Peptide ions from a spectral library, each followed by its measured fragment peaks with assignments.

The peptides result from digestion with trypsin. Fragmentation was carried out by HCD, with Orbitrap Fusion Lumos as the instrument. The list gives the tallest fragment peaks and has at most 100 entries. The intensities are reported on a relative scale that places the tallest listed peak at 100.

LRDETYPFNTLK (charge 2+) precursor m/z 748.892
101.071 : 15
102.055 : 9 <imm E>
110.072 : 26
120.081 : 49 <imm F>
129.103 : 100 <y1-H2O>
130.087 : 41 <y1-NH3>
133.043 : 9
136.076 : 67 <imm Y>
143.118 : 14
147.113 : 80 <y1>
157.134 : 10
161.060 : 11
169.134 : 12
171.113 : 9
173.129 : 10
175.119 : 35
177.103 : 10
183.113 : 9
185.093 : 17
185.129 : 9
185.165 : 36
187.145 : 14
197.129 : 10
198.088 : 13
199.181 : 13
200.140 : 17
201.124 : 20
209.140 : 11
213.160 : 16
215.140 : 12
216.099 : 15
218.151 : 14
226.119 : 12
228.135 : 16
229.119 : 15
233.095 : 9
233.166 : 12
237.124 : 9
240.135 : 8
242.151 : 15
242.187 : 10 <y2-H2O>
244.093 : 9
245.130 : 9
253.094 : 59
253.167 : 14 <b2-NH3>
258.146 : 10
260.198 : 35 <y2>
261.159 : 9
265.119 : 12
288.204 : 8
305.054 : 19
315.204 : 9
341.219 : 13
357.178 : 18
359.173 : 21 <int(PFN)>
361.246 : 23 <y3>
366.178 : 32
385.220 : 8 <b3>
438.218 : 11 <b7^2+>
442.209 : 11
457.253 : 19
460.221 : 11 <int(PFNT)>
475.289 : 15 <y4>
514.265 : 11 <b4>
569.274 : 9
572.283 : 9
572.342 : 13
585.336 : 16
597.289 : 9
610.289 : 13 <b10-H2O^2+>
610.792 : 13 <b10-H2O^2+ isotope>
615.312 : 15 <b5>
619.297 : 16 <b10^2+>
619.800 : 18 <b10^2+ isotope>
685.365 : 12
719.410 : 32 <y6>
734.351 : 11
739.885 : 18 <precursor-H2O^2+>
740.386 : 29 <precursor-NH3^2+>
751.380 : 48
778.375 : 99 <b6>
803.464 : 18
811.909 : 10
816.407 : 11
848.427 : 10
878.420 : 9
977.481 : 10
994.496 : 12 <a8>
1019.518 : 13
1022.496 : 39 <b8>
1091.542 : 8
1098.557 : 9
1132.602 : 14
1136.539 : 24 <b9>
1209.593 : 10 <y10-H2O>
1219.578 : 12 <b10-H2O>
1220.577 : 13 <b10-H2O isotope>
1237.590 : 19 <b10>
1289.666 : 9
1350.669 : 14 <b11>
Estimated probability: 99%

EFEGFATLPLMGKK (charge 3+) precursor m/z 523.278
102.055 : 23 <a1>
120.081 : 75 <imm F>
129.103 : 24 <y1-H2O>
130.087 : 6 <y1-NH3>
131.082 : 15
136.076 : 15
143.118 : 7
147.113 : 12 <y1>
149.045 : 5
159.077 : 9 <int(EG-CO)>
159.113 : 8
166.087 : 27
169.061 : 5 <int(EG-H2O)>
169.134 : 4
173.093 : 8 <int(AT)>
175.120 : 6
177.103 : 18 <int(GF-CO)>
183.150 : 7 <int(LP-CO)>
186.124 : 4 <int(GK)>
187.072 : 9 <int(EG)>
187.108 : 13
187.145 : 10 <int(TL-CO)>
191.119 : 5
197.129 : 7 <int(TL-H2O)>
199.181 : 8
201.124 : 9
205.098 : 8 <int(GF)>
207.113 : 4
211.145 : 6 <int(LP)>
215.140 : 8 <int(TL)>
227.104 : 4
227.176 : 5
231.114 : 83
244.130 : 8
249.124 : 24 <a2>
259.109 : 20 <b2-H2O>
268.167 : 6
272.125 : 6
275.209 : 5 <y2>
276.135 : 10 <int(GFA)>
277.119 : 12 <b2>
281.052 : 5
283.050 : 6
283.145 : 5
288.136 : 5
299.063 : 8
301.061 : 9
316.131 : 5 <int(FEG-H2O)>
317.165 : 4 <int(MGK)>
332.231 : 10 <y3>
334.141 : 6 <int(FEG)>
337.208 : 29 <y6^2+>
359.173 : 7
377.184 : 5 <int(GFAT)>
384.190 : 11
387.167 : 4
388.152 : 9 <b3-H2O>
393.751 : 7 <y7^2+>
417.037 : 6
444.273 : 7 <y8^2+>
445.174 : 12 <b4-H2O>
463.272 : 14 <y4>
470.205 : 8
470.788 : 4 <y9-H2O^2+>
472.258 : 4
479.793 : 17 <y9^2+>
484.224 : 4
488.216 : 6
500.220 : 8
527.303 : 9 <int(PLMGK)>
532.242 : 4
549.269 : 19
553.328 : 4 <y10^2+>
558.834 : 10
572.833 : 4 <y11-H2O^2+>
576.356 : 7 <y5>
581.838 : 15 <y11^2+>
592.242 : 4 <b5-H2O>
593.339 : 11
612.284 : 8
615.376 : 10
637.355 : 12 <y12-H2O^2+>
646.361 : 8 <y12^2+>
673.409 : 100 <y6>
677.368 : 5
679.897 : 10
705.358 : 4
736.403 : 5
744.419 : 6
764.327 : 6 <b7-H2O>
767.375 : 10
777.363 : 12
786.493 : 17 <y7>
801.933 : 5
818.443 : 6
858.953 : 6
880.458 : 5
887.541 : 21 <y8>
915.975 : 5
958.578 : 13 <y9>
Estimated probability: 99%

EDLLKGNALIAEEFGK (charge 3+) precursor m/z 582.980
102.055 : 4 <a1>
120.081 : 11 <imm F>
129.103 : 16 <y1-H2O>
130.087 : 2 <y1-NH3>
136.076 : 8
143.119 : 2
147.113 : 6 <y1>
157.134 : 8 <int(AL-CO)>
173.093 : 4 <int(AE-CO)>
173.129 : 2
175.120 : 3
181.061 : 3
184.072 : 2
185.129 : 6 <int(AL)>
185.166 : 5
186.124 : 3 <y2-H2O>
187.145 : 3
199.072 : 4
199.181 : 8 <int(LL-CO)>
201.088 : 5 <int(AE)>
201.124 : 4 <int(DL-CO)>
202.083 : 3
204.135 : 13 <y2>
213.161 : 3
215.140 : 6
217.083 : 3 <a2>
227.067 : 5 <b2-H2O>
227.176 : 4 <int(LL)>
229.119 : 2 <int(DL)>
230.078 : 7
233.166 : 2
242.187 : 2 <int(LK)>
243.110 : 2 <int(GNA)>
243.135 : 6
245.078 : 7 <b2>
300.168 : 2 <int(KGN)>
309.157 : 2
326.184 : 2
330.131 : 6 <int(AEE)>
340.152 : 3 <b3-H2O>
343.163 : 8
351.204 : 21 <y3>
354.179 : 7
355.236 : 3
356.194 : 3 <int(GNAL)>
356.220 : 2
358.163 : 6 <b3>
371.206 : 12 <int(KGNA)>
397.210 : 6 <y7^2+>
407.229 : 2
412.221 : 8 <b8-H2O^2+>
421.226 : 3 <b8^2+>
425.241 : 3
439.269 : 2
440.325 : 2
443.216 : 2 <int(IAEE)>
446.254 : 2
453.237 : 5 <b4-H2O>
462.237 : 5 <y4-H2O>
463.771 : 4
467.264 : 8
468.320 : 2
471.247 : 3 <b4>
477.200 : 2 <int(AEEF)>
480.247 : 15 <y4>
484.290 : 19
538.293 : 4
580.348 : 2
591.281 : 5 <y5-H2O>
594.836 : 8
597.375 : 9
609.291 : 28 <y5>
638.852 : 5 <y12^2+>
644.370 : 10
660.335 : 2
662.320 : 2 <y6-H2O>
676.369 : 4
680.328 : 100 <y6>
695.394 : 3 <y13^2+>
700.912 : 11
710.459 : 3
751.935 : 4 <y14^2+>
752.397 : 9 <b7-H2O>
757.454 : 6
770.408 : 3 <b7>
775.402 : 2 <y7-H2O>
788.428 : 2
793.412 : 71 <y7>
805.424 : 2
806.410 : 5
809.445 : 2 <y15^2+>
819.959 : 2
823.434 : 23 <b8-H2O>
841.445 : 33 <b8>
906.496 : 5 <y8>
919.493 : 7
936.518 : 11 <b9-H2O>
954.529 : 19 <b9>
1075.578 : 3
1148.597 : 2 <y11>
Estimated probability: 99%

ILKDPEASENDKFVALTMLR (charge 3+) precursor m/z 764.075
120.081 : 18 <imm F>
126.092 : 3
129.103 : 77
130.087 : 4
136.076 : 34
147.113 : 7
157.134 : 6 <int(AL-CO)>
159.092 : 6
173.129 : 5
173.455 : 6
175.119 : 11 <y1>
185.129 : 4 <int(AL)>
185.165 : 4
187.145 : 10 <int(LT-CO)>
193.098 : 4
199.108 : 9 <int(PE-CO)>
199.181 : 42 <a2>
201.124 : 6
215.140 : 6 <int(LT)>
218.151 : 3
219.113 : 3
226.119 : 8
227.103 : 22 <int(PE)>
227.176 : 18 <b2>
231.098 : 3
233.166 : 6
235.145 : 3
242.187 : 10 <int(LK)>
244.130 : 11 <int(KD)>
249.161 : 6
261.160 : 3
267.117 : 4
272.173 : 10
277.156 : 4
292.130 : 6
298.141 : 3 <int(PEA)>
308.125 : 4
319.173 : 6
330.167 : 5
340.188 : 11 <b6-NH3^2+>
355.272 : 4 <b3>
357.215 : 6 <int(LKD)>
385.210 : 4
424.155 : 5
452.288 : 4 <b4-H2O>
455.215 : 7
470.299 : 37 <b4>
477.237 : 5
520.293 : 8 <y4>
539.827 : 4 <y9^2+>
560.276 : 4
631.290 : 3
633.377 : 10 <y5>
664.319 : 8
673.325 : 89
688.687 : 38 <y18^3+>
704.343 : 3
704.414 : 25 <y6>
726.382 : 13 <y19^3+>
733.360 : 5
744.376 : 5 <b13^2+>
753.876 : 4
758.404 : 5 <precursor-NH3^3+>
762.389 : 5
765.936 : 5
766.389 : 18
766.736 : 4
793.907 : 4 <b14^2+>
797.918 : 8 <y14^2+>
803.483 : 19 <y7>
820.385 : 4
835.412 : 4
846.448 : 4
849.448 : 4
862.438 : 5 <y15^2+>
891.433 : 10
901.957 : 4 <y16-H2O^2+>
902.460 : 6 <y16-NH3^2+>
902.974 : 6
909.448 : 4
910.966 : 100 <y16^2+>
940.549 : 7
941.538 : 3
949.458 : 4
950.551 : 20 <y8>
959.475 : 4 <y17-H2O^2+>
964.478 : 8
968.481 : 52 <y17^2+>
1004.028 : 24
1006.461 : 23
1024.017 : 4 <y18-NH3^2+>
1032.526 : 53 <y18^2+>
1078.644 : 4 <y9>
1089.065 : 6 <y19^2+>
1097.544 : 4 <b10>
1111.546 : 8
1119.545 : 13
1138.540 : 4
1212.578 : 4 <b11>
1345.642 : 4
Estimated probability: 99%